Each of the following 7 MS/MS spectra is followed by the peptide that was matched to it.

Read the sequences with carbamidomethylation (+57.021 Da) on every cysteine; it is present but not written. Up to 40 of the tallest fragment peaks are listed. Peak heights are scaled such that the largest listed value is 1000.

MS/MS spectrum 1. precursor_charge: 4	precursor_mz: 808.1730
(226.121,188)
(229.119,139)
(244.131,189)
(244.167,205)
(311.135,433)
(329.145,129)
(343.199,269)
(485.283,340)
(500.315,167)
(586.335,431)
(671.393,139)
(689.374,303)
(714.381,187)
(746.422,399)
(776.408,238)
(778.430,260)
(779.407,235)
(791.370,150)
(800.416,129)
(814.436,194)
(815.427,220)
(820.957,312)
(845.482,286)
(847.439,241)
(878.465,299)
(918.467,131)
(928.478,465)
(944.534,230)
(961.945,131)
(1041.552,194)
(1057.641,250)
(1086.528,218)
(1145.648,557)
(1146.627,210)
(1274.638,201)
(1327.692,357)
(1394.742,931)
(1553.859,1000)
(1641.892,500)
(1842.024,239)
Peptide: LTLKDDQNISTCSLSPDGQVLVVGRPSTTK (fairly confident, 90%)
Bond coverage: 10 of 29
Annotation:
* 746.422 = y7
* 845.482 = y8
* 944.534 = y9
* 1057.641 = y10
* 671.393 = y13++
* 1553.859 = y15
* 820.957 = y16++
* 814.436 = b7
* 928.478 = b8
* 1041.552 = b9

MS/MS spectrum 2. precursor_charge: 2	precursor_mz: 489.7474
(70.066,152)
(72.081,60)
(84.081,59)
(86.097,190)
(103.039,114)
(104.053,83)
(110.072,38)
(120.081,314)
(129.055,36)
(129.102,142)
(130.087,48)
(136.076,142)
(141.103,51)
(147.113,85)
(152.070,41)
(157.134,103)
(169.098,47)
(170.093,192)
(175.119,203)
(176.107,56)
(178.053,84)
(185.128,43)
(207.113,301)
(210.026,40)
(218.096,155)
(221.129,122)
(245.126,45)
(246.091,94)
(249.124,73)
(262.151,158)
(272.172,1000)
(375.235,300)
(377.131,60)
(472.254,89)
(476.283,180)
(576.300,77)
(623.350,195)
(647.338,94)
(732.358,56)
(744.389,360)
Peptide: SFPASENVK (confident, 99%)
Bond coverage: 4 of 8
Annotation:
* 147.113 = y1
* 576.300 = y5
* 647.338 = y6
* 744.389 = y7
* 129.102 = y1-H2O
* 130.087 = y1-NH3
* 207.113 = a2
* 70.066 = P immonium
* 72.081 = V immonium
* 84.081 = K-NH3 immonium
* 120.081 = F immonium

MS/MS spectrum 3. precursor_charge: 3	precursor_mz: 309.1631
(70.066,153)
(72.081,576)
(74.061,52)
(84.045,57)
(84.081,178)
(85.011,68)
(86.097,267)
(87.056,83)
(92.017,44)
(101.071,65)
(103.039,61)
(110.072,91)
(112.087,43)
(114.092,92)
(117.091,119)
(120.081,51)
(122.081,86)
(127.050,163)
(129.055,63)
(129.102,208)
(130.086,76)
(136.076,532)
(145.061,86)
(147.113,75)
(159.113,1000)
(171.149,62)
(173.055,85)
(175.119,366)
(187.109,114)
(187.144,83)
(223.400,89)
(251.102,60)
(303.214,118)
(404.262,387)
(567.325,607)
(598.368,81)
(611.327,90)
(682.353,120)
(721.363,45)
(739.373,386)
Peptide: SVGDYTKR (confident, 99%)
Bond coverage: 6 of 7
Annotation:
* 175.119 = y1
* 303.214 = y2
* 404.262 = y3
* 567.325 = y4
* 682.353 = y5
* 739.373 = y6
* 187.109 = b2
* 721.363 = y6-H2O
* 159.113 = a2
* 145.061 = internal-GD-CO
* 173.055 = internal-GD
* 72.081 = V immonium
* 74.061 = T immonium
* 84.081 = K-NH3 immonium
* 112.087 = R-NH3 immonium
* 136.076 = Y immonium

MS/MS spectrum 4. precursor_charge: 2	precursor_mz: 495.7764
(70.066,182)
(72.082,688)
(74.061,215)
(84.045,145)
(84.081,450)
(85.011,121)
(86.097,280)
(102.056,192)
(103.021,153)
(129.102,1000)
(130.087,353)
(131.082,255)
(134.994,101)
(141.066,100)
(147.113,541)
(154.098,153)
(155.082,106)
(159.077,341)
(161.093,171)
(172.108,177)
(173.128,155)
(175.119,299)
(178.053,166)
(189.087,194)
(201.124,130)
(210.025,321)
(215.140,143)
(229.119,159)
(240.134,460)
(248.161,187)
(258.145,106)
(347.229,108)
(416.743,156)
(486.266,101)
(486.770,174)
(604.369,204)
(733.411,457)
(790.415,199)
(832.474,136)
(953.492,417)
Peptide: GTVEKEVTK (confident, 99%)
Bond coverage: 6 of 8
Annotation:
* 147.113 = y1
* 248.161 = y2
* 347.229 = y3
* 604.369 = y5
* 733.411 = y6
* 832.474 = y7
* 416.743 = y7++
* 159.077 = b2
* 258.145 = b3
* 129.102 = y1-H2O
* 130.087 = y1-NH3
* 141.066 = b2-H2O
* 240.134 = b3-H2O
* 131.082 = a2
* 486.770 = precursor-H2O++
* 173.128 = internal-TV-CO
* 201.124 = internal-TV
* 229.119 = internal-VE
* 72.082 = V immonium
* 74.061 = T immonium
* 84.045 = E-H2O immonium
* 84.081 = K-NH3 immonium
* 102.056 = E immonium

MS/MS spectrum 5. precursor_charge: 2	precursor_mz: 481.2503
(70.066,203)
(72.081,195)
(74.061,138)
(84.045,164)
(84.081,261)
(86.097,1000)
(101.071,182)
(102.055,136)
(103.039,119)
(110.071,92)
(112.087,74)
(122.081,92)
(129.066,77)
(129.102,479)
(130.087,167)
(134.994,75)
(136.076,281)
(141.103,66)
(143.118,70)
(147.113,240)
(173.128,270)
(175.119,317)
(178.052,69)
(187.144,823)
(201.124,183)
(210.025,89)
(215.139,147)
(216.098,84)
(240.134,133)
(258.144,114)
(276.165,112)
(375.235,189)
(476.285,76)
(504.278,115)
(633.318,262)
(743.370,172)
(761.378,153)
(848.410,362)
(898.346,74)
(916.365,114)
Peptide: ISQEEVTR (confident, 99%)
Bond coverage: 7 of 7
Annotation:
* 175.119 = y1
* 276.165 = y2
* 375.235 = y3
* 504.278 = y4
* 633.318 = y5
* 761.378 = y6
* 848.410 = y7
* 201.124 = b2
* 743.370 = y6-H2O
* 173.128 = a2
* 216.098 = internal-SQ
* 72.081 = V immonium
* 74.061 = T immonium
* 84.045 = E-H2O immonium
* 86.097 = L/I immonium
* 101.071 = Q immonium
* 102.055 = E immonium
* 112.087 = R-NH3 immonium

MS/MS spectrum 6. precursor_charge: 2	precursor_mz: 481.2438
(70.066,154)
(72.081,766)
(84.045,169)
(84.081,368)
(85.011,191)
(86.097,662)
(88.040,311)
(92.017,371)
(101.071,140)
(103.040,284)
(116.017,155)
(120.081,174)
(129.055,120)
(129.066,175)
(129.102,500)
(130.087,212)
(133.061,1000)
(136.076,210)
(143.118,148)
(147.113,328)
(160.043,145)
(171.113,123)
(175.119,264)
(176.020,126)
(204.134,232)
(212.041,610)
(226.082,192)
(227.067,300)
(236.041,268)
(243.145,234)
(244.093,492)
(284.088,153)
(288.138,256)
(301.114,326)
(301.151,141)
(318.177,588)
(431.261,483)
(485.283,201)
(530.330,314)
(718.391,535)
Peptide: DQGMVINGK (confident, 99%)
Bond coverage: 7 of 8
Annotation:
* 147.113 = y1
* 204.134 = y2
* 318.177 = y3
* 431.261 = y4
* 530.330 = y5
* 718.391 = y7
* 244.093 = b2
* 301.114 = b3
* 129.102 = y1-H2O
* 130.087 = y1-NH3
* 301.151 = y3-NH3
* 226.082 = b2-H2O
* 227.067 = b2-NH3
* 284.088 = b3-NH3
* 88.040 = a1
* 288.138 = internal-GMV
* 72.081 = V immonium
* 84.045 = Q-NH3 immonium
* 84.081 = K-NH3 immonium
* 86.097 = L/I immonium
* 101.071 = Q immonium

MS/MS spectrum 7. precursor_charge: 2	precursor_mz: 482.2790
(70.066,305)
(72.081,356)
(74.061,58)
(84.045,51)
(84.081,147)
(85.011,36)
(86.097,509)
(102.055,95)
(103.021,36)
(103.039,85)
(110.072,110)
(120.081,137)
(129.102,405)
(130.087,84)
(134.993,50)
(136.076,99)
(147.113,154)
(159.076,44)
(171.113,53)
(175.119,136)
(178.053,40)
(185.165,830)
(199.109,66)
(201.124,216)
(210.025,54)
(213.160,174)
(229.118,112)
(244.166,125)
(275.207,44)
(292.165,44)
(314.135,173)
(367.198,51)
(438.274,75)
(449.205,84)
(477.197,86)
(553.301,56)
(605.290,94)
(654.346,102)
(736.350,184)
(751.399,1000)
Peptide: VIPTDYKK (confident, 99%)
Bond coverage: 6 of 7
Annotation:
* 147.113 = y1
* 275.207 = y2
* 438.274 = y3
* 553.301 = y4
* 654.346 = y5
* 751.399 = y6
* 213.160 = b2
* 129.102 = y1-H2O
* 130.087 = y1-NH3
* 367.198 = y6-H2O++
* 185.165 = a2
* 171.113 = internal-PT-CO
* 199.109 = internal-PT
* 292.165 = internal-YK
* 314.135 = internal-PTD
* 477.197 = internal-PTDY
* 605.290 = internal-PTDYK
* 70.066 = P immonium
* 72.081 = V immonium
* 74.061 = T immonium
* 84.081 = K-NH3 immonium
* 86.097 = L/I immonium
* 136.076 = Y immonium

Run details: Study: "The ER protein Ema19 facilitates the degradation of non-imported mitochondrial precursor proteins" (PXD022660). Organisms in this study: Chlamydomonas reinhardtii and Saccharomyces cerevisiae. Digest: trypsin. Instrument: Q Exactive HF. The software merged each recognised isotope cluster into one peak at charge 1.